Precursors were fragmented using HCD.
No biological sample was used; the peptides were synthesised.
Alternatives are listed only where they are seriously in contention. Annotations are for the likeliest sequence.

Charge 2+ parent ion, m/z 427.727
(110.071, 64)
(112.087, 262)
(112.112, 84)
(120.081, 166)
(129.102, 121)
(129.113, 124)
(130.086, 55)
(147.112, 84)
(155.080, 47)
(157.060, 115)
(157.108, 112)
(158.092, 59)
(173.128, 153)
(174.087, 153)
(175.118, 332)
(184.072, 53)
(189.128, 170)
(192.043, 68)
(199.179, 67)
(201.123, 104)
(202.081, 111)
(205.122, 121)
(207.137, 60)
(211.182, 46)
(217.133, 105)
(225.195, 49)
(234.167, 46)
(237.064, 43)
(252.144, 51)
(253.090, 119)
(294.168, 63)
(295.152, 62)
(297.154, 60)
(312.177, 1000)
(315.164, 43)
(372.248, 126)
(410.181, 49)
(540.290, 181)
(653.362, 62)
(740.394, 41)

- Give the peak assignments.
  y1	175.12
y2	312.18
y4	540.29
y5	653.36
y6	740.39
b2	202.08
b3	315.16
y1-H2O	157.11
y1-NH3	158.09
y2-H2O	294.17
y2-NH3	295.15
y3-NH3	410.18
b2-H2O	184.07
b3-H2O	297.15
a2	174.09
int(SL-CO)	173.13
int(SL)	201.12
int(DH)	253.09
imm(H)	110.07
imm(R-NH3)	112.09
imm(R)	129.11

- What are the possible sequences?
  NSLLDHR, very strong

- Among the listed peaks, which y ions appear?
  y1, y2, y4, y5 and y6.

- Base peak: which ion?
  The identity of the m/z 312.177 peak is y2: the last 2 residues (HR), charge 1+.